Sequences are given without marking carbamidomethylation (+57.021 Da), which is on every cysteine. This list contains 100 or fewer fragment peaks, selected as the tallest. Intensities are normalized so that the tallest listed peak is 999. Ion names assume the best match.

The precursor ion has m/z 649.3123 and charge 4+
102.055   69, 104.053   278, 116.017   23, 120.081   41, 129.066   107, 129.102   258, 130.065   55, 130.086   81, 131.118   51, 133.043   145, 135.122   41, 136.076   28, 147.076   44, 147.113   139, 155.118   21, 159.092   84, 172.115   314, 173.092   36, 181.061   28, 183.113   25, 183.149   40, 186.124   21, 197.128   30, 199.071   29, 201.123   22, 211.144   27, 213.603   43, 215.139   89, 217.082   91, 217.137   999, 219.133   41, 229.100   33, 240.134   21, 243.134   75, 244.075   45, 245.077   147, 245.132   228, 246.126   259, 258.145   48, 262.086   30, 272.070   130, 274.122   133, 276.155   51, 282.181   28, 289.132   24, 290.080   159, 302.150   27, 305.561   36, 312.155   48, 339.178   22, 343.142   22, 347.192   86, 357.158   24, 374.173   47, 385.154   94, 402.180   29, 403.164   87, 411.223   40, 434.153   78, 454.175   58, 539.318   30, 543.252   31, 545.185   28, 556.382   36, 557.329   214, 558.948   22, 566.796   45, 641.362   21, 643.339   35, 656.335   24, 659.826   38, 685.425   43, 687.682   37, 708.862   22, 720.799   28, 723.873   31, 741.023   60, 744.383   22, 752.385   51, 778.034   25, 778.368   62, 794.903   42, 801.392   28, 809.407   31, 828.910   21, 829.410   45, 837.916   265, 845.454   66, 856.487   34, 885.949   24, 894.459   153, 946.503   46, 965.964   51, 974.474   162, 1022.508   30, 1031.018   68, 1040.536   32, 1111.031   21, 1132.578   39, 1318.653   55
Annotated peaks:
147.113 → y1
276.155 → y2
347.192 → y3
557.329 → y5
685.425 → y6
845.454 → y7
946.503 → y8
1132.578 → y9
566.796 → y9 2+
1318.653 → y11
659.826 → y11 2+
723.873 → y12 2+
752.385 → y13 2+
809.407 → y14 2+
837.916 → y15 2+
558.948 → y15 3+
894.459 → y16 2+
974.474 → y17 2+
1031.018 → y18 2+
687.682 → y18 3+
1111.031 → y19 2+
741.023 → y19 3+
245.132 → b2
374.173 → b3
129.102 → y1-H2O
130.086 → y1-NH3
258.145 → y2-H2O
539.318 → y5-H2O
828.910 → y15-H2O 2+
829.410 → y15-NH3 2+
885.949 → y16-NH3 2+
965.964 → y17-NH3 2+
1022.508 → y18-NH3 2+
217.137 → a2
183.149 → internal PI-CO
186.124 → internal GK
211.144 → internal PI
215.139 → internal LE-CO
243.134 → internal LE
244.075 → internal TC-H2O
246.126 → internal CL-CO
262.086 → internal TC
272.070 → internal EC-H2O
274.122 → internal CL
282.181 → internal PIA
289.132 → internal CK
290.080 → internal EC
385.154 → internal LEC-H2O
403.164 → internal LEC
411.223 → internal PIAE
434.153 → internal CLC
102.055 → imm(E)
104.053 → imm(M)
133.043 → imm(C(cam))
159.092 → imm(W)
Potential peptides:
  MLECLCLGNGKGEWTCKPIAEK | 0.99
Taxon: Mus musculus; Specificity: one end was not made by the enzyme; Order taken from the database: M1-L2, G12-E13, P18-I19

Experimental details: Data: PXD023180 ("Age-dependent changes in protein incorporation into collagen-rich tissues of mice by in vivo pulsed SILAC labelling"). This one is from Mus musculus. Conditions of this sample: treatment: pulsed SILAC heavy lysine diet. Proteins were digested with trypsin. Acquired with HCD fragmentation.